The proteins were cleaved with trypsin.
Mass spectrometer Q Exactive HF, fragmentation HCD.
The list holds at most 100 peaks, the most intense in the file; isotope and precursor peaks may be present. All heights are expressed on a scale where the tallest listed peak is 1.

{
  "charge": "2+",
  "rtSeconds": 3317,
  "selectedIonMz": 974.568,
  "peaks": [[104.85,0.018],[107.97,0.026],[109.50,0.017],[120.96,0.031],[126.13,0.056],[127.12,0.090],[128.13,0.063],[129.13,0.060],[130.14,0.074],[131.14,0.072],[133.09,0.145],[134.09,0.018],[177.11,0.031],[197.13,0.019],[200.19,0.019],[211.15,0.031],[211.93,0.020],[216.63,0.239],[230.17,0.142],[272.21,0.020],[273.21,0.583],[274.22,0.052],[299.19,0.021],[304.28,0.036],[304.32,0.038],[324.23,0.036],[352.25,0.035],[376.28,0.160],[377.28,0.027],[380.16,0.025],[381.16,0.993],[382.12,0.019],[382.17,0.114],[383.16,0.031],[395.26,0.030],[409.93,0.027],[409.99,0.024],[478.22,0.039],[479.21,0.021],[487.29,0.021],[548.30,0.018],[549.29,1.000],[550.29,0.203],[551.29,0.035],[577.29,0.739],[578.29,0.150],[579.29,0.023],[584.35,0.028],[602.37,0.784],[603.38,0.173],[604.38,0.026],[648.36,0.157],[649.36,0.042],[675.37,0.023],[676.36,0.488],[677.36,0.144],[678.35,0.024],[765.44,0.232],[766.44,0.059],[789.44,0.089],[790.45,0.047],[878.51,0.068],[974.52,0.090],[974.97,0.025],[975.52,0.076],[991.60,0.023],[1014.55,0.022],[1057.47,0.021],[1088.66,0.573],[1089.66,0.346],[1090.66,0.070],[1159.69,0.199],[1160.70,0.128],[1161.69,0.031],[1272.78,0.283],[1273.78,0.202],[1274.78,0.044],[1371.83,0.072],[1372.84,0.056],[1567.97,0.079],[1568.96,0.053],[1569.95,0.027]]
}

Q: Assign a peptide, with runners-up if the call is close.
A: [TMT6plex]-C[Trioxidation]PVVLAPLLYPEK[TMT6plex]
Conf.: probable, 90%

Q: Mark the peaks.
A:
126.13 reporter
127.12 reporter
128.13 reporter
129.13 reporter
130.14 reporter
131.14 reporter
197.13 internal PV
211.15 internal PL
230.17 tag ion
324.23 internal PLL
376.28 y1
377.28 y1 isotope
381.16 b1
382.17 b1 isotope
395.26 internal LAPL
478.22 b2
487.29 internal PLLY
549.29 a3
550.29 a3 isotope
551.29 a3 2nd isotope
577.29 b3
578.29 b3 isotope
602.37 y3
603.38 y3 isotope
604.38 y3 2nd isotope
648.36 a4
649.36 a4 isotope
676.36 b4
677.36 b4 isotope
765.44 y4
766.44 y4 isotope
789.44 b5
790.45 b5 isotope
878.51 y5
991.60 y6
1088.66 y7
1089.66 y7 isotope
1090.66 y7 2nd isotope
1159.69 y8
1160.70 y8 isotope
1272.78 y9
1273.78 y9 isotope
1274.78 y9 2nd isotope
1371.83 y10
1372.84 y10 isotope
1567.97 y12
1568.96 y12 isotope
1569.95 y12 2nd isotope

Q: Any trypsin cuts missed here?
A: Missed sites: 0.

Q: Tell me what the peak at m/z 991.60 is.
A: m/z 991.60 corresponds to y6, i.e. the last 6 residues (LLYPEK), charge 1+.

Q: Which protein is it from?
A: CCR4-NOT transcription complex, subunit 1 (Cnot1, G3V7M0), residues 219 to 231 (not unique: other genes encoding it, 1).